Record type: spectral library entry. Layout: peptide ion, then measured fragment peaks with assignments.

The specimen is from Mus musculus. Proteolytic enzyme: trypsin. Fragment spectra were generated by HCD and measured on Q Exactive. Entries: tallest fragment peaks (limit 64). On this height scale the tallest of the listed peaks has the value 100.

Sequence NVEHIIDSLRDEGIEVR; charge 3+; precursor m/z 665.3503
> [141.102,15]
> [147.112,11]
> [158.091,13] y1-NH3
> [159.091,23]
> [169.097,21]
> [171.111,13] int GI
> [173.128,16] int SL-CO
> [175.118,63] y1
> [185.164,21]
> [186.123,100] a2
> [187.107,12]
> [187.143,13]
> [197.128,11]
> [201.122,21] int SL
> [212.102,11]
> [213.159,14]
> [214.118,36] b2
> [215.138,12] int IE-CO
> [223.154,12] int HI-CO
> [229.117,12] int VE
> [233.164,13]
> [242.149,23]
> [243.133,11] int IE
> [249.097,22] int EH-H2O
> [251.149,13] int HI
> [267.108,27] int EH
> [274.186,72] y2
> [343.160,11] b3
> [369.223,27]
> [380.193,11] int EHI
> [480.216,21] b4
> [520.227,34]
> [549.791,12]
> [550.294,14]
> [551.296,27] y14³⁺
> [560.277,22]
> [573.334,12] y5
> [587.313,61] y10²⁺
> [594.303,14]
> [617.358,11]
> [629.376,34]
> [633.312,16]
> [644.826,28] y11²⁺
> [660.009,12]
> [661.874,13]
> [662.373,14]
> [690.343,18]
> [701.366,84] y12²⁺
> [704.355,13]
> [723.450,25]
> [757.911,85] y13²⁺
> [783.388,13]
> [817.412,13]
> [822.413,12]
> [826.438,71] y14²⁺
> [829.493,12]
> [875.449,19]
> [881.954,16] y15-H2O²⁺
> [882.454,19] y15-NH3²⁺
> [890.962,74] y15²⁺
> [988.530,26]
> [1116.594,12]
> [1117.580,12]
> [1128.547,12]
Estimated confidence: 99%

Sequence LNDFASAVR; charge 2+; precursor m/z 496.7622
> [70.029,1]
> [70.065,20]
> [72.081,23] immonium V
> [74.060,4]
> [84.044,6]
> [84.081,9]
> [86.096,100] immonium L/I
> [87.055,4] immonium N
> [88.039,3] immonium D
> [97.477,2]
> [101.071,3]
> [102.055,5]
> [110.071,9]
> [120.080,36] immonium F
> [129.101,9]
> [130.085,3]
> [131.080,1] int AS-CO
> [136.075,8]
> [141.101,1]
> [143.117,2]
> [147.112,5]
> [158.091,4] y1-NH3
> [159.075,4] int AS
> [171.148,2]
> [173.128,6]
> [175.118,17] y1
> [183.112,9]
> [185.163,1]
> [200.137,5] a2
> [201.122,3]
> [204.133,1]
> [211.106,8] b2-NH3
> [215.136,1]
> [226.117,4]
> [228.133,9] b2
> [230.076,4] int ND
> [233.163,18]
> [235.106,3]
> [257.159,4] y2-NH3
> [261.156,2]
> [288.202,4]
> [326.133,3] b3-NH3
> [343.159,9] b3
> [345.222,3] y3
> [366.686,7]
> [377.142,3] int NDF
> [427.195,3]
> [432.254,15] y4
> [445.205,7]
> [469.322,4]
> [503.290,28] y5
> [507.254,3]
> [631.344,1]
> [647.294,3]
> [650.357,21] y6
> [677.325,2]
> [704.400,3]
> [730.370,4]
> [731.382,8]
> [732.379,10]
> [765.384,27] y7
> [793.362,2]
> [862.398,2] y8-NH3
> [879.426,15] y8
Estimated confidence: 99%

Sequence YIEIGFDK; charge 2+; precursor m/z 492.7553
> [69.070,3]
> [70.065,59]
> [72.081,23]
> [74.060,5]
> [84.045,10] immonium E-H2O
> [84.081,15] immonium K-NH3
> [86.097,100] immonium L/I
> [87.056,3]
> [88.039,4] immonium D
> [101.071,7]
> [102.055,6] immonium E
> [104.053,3]
> [110.071,15]
> [115.086,2]
> [120.080,27] immonium F
> [129.066,3]
> [129.102,18] y1-H2O
> [130.065,2]
> [130.086,7] y1-NH3
> [136.075,82] immonium Y
> [141.102,2]
> [143.117,4] int IG-CO
> [147.112,14] y1
> [157.133,6]
> [159.092,3]
> [169.133,28]
> [171.113,2] int IG
> [173.128,4]
> [175.118,8]
> [177.102,3]
> [183.149,2]
> [185.128,3]
> [185.164,2]
> [197.127,18]
> [201.122,5]
> [204.133,3]
> [215.138,6] int IE-CO
> [226.119,3]
> [234.122,3]
> [243.132,6] int IE
> [249.158,51] a2
> [260.196,3]
> [262.139,13] y2
> [277.154,8] b2
> [288.202,3]
> [300.155,2] int EIG
> [320.124,3] int GFD
> [341.190,6]
> [409.206,4] y3
> [433.208,3] int IGFD
> [461.244,4]
> [466.228,18] y4
> [496.252,2]
> [558.262,3]
> [561.273,4]
> [579.311,12] y5
> [628.305,3]
> [676.338,3]
> [690.339,14] y6-H2O
> [692.302,2]
> [708.353,20] y6
> [789.389,13]
> [821.437,5] y7
> [888.458,4]
Estimated confidence: 99%

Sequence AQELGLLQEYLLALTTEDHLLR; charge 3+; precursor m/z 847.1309
> [175.117,58] y1
> [183.075,26] b2-NH3
> [183.112,17]
> [185.164,20]
> [187.106,67]
> [187.143,24] int LT-CO
> [193.078,13]
> [199.179,13] int LL-CO
> [200.101,100] b2
> [201.122,55]
> [211.142,15]
> [213.086,14]
> [215.138,16] int LT
> [217.079,15]
> [225.122,14]
> [227.174,15] int LL
> [230.113,16]
> [234.143,16]
> [242.148,58] int LQ
> [284.196,17] int LGL
> [288.202,14] y2
> [300.153,22] int ELG
> [304.162,15]
> [325.187,15]
> [329.144,52] b3
> [341.215,18]
> [371.192,16] int QEL
> [538.344,28] y4
> [656.415,19]
> [718.373,24]
> [782.404,17] y6
> [819.411,19]
> [841.414,18]
> [900.454,26]
> [957.494,23]
> [984.505,66] y8
> [1097.587,67] y9
> [1150.583,28]
> [1168.621,90] y10
> [1281.705,58] y11
> [1686.902,20] y14
Estimated confidence: 99%